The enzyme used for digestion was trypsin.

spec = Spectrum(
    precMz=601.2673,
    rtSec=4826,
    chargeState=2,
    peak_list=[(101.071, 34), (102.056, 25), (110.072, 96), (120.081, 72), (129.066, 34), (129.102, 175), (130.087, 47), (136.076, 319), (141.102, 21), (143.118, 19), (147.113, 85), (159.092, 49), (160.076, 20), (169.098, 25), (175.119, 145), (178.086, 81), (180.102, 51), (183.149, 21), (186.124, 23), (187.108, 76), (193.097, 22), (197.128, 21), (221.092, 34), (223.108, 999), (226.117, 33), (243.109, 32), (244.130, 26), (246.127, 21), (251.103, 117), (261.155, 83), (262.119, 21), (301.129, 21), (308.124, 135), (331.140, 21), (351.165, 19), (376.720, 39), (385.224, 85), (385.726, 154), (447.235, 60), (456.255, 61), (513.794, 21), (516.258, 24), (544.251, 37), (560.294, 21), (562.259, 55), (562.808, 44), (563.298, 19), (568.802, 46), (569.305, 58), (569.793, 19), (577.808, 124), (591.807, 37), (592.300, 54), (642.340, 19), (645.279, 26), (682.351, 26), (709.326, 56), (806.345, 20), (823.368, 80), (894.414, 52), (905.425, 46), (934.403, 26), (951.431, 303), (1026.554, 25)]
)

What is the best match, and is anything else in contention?
SYGANFS(+27.99)WNK
Posterior probability: 90%

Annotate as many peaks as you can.
internal GA-CO: 101.071
immonium F: 120.081
internal GA: 129.066
y1-H2O: 129.102
y1-NH3: 130.087
immonium Y: 136.076
y1: 147.113
immonium W: 159.092
internal YG-CO: 193.097
internal YG: 221.092
a2: 223.108
internal GAN: 243.109
y2-NH3: 244.130
b2: 251.103
y2: 261.155
internal NF: 262.119
internal WN: 301.129
b3: 308.124
y3: 447.235
y4-H2O: 544.251
y4: 562.259
y5: 709.326
y6-NH3: 806.345
y6: 823.368
y7: 894.414
y8-NH3: 934.403
y8: 951.431

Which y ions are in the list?
y1, y2, y3, y4, y5, y6, y7 and y8.

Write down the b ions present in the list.
b2 and b3.